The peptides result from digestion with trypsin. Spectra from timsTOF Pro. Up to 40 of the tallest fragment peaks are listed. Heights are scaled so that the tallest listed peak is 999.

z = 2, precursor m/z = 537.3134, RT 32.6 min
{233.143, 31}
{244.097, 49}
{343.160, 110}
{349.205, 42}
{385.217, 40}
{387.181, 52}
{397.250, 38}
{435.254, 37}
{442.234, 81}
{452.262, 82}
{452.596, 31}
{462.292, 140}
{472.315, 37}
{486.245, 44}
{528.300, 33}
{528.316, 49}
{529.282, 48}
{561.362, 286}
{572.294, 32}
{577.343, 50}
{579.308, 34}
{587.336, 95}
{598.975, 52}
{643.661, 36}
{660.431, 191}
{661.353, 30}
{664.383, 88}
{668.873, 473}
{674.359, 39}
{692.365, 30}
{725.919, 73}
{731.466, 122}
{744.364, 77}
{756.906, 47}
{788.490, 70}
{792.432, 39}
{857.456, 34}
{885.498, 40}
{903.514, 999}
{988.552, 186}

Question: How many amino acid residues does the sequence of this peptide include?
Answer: Residue count: 11.

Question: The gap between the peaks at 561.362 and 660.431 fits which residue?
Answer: Taking the difference yields 99.069, in agreement with valine (V), residue mass 99.068.

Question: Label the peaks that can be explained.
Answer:
b4	343.160
y3	349.205
y9 2+	452.262
y4	462.292
precursor-H2O 2+	528.316
y5	561.362
y6	660.431
y7	731.466
y8	788.490
y9-H2O	885.498
y9	903.514

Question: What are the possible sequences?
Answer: GLN(deam)GAVVITTK
Posterior probability: 0.99

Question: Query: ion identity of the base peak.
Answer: The ion at m/z 903.514 is y9, corresponding to the last 9 residues (NGAVVITTK), charge 1+.

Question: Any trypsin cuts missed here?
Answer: Missed sites: 0.